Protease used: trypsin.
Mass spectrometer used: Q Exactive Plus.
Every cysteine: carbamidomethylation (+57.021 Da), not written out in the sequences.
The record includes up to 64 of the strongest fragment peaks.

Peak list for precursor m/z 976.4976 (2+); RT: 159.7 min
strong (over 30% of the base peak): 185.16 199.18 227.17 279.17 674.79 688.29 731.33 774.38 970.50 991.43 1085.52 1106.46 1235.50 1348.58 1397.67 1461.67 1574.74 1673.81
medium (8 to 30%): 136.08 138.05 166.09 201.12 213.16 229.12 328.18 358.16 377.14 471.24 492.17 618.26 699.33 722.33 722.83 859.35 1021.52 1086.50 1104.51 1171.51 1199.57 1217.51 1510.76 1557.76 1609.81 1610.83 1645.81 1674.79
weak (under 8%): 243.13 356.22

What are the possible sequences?
* ILEDM[Oxidation]RPVDNFDLVLF (prob. 99%)

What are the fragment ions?
y1 166.09 | internal-LV-CO 185.16 | a2 199.18 | internal-DL-CO 201.12 | internal-LV 213.16 | b2 227.17 | internal-DL 229.12 | internal-LE 243.13 | y2 279.17 | internal-DLV 328.18 | b3 356.22 | internal-LED 358.16 | internal-DNF 377.14 | b4 471.24 | internal-DNFD 492.17 | internal-PVDNFD 688.29 | b12-H2O++ 722.33 | b12-NH3++ 722.83 | b12++ 731.33 | b6 774.38 | b8 970.50 | b9 1085.52 | b10 1199.57 | b12-CH4SO 1397.67 | b12 1461.67 | b13 1574.74 | b14-CH4SO 1609.81 | a14 1645.81 | b14 1673.81

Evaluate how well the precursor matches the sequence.
m/z (calc) = 976.4953; error = +2.3 ppm.